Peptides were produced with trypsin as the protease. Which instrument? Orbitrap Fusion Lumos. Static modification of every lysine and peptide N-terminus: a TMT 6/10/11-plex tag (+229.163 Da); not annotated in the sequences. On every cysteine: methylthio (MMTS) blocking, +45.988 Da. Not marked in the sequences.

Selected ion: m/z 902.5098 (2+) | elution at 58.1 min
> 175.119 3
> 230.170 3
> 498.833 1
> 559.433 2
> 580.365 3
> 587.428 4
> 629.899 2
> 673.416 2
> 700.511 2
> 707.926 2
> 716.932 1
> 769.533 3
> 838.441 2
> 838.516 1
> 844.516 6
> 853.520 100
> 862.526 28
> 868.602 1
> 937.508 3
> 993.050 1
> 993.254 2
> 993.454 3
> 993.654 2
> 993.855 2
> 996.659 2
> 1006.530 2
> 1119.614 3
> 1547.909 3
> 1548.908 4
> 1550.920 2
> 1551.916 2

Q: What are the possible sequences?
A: KLS(ph)VGAYVSSVR [0.99]

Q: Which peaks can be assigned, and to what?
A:
y1: 175.119
whole tag: 230.170
b6-H3PO4^2+: 498.833
a1: 559.433
b7-H3PO4^2+: 580.365
b1: 587.428
b8-H3PO4^2+: 629.899
b9-H3PO4^2+: 673.416
b2: 700.511
b10-H3PO4^2+: 716.932
b3-H3PO4: 769.533
y8: 838.441
p-H3PO4^2+: 853.520
b4-H3PO4: 868.602
y9: 937.508
b6-H3PO4: 996.659
y10-H3PO4: 1006.530
y11-H3PO4: 1119.614